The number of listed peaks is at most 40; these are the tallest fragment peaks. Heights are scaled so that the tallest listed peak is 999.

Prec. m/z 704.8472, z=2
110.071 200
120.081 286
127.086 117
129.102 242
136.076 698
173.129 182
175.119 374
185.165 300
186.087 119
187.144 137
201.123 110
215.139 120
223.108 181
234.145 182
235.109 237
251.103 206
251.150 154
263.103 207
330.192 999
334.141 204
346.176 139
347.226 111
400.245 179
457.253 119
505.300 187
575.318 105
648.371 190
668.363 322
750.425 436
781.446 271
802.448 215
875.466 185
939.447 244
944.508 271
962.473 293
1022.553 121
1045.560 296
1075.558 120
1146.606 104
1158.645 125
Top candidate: DFALC[Carbamidomethyl]VQSALER
Match confidence: 0.99
Chemical formula: C60H97N17O20S | Precursor error: -1.3 ppm | Protein's organism: Mycobacterium tuberculosis | Stretches of unproven order: D1-F2, V6-Q7, S8-E11
Ion assignments:
y1: 175.119
y5: 575.318
y7: 802.448
y8: 962.473
y9: 1075.558
y10: 1146.606
b2: 263.103
b3: 334.141
a2: 235.109
immonium F: 120.081

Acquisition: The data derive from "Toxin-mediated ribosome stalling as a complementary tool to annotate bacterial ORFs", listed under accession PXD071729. The specimen is from Mycobacterium tuberculosis H37Rv. Digest: trypsin. The peptides were measured on Orbitrap Eclipse.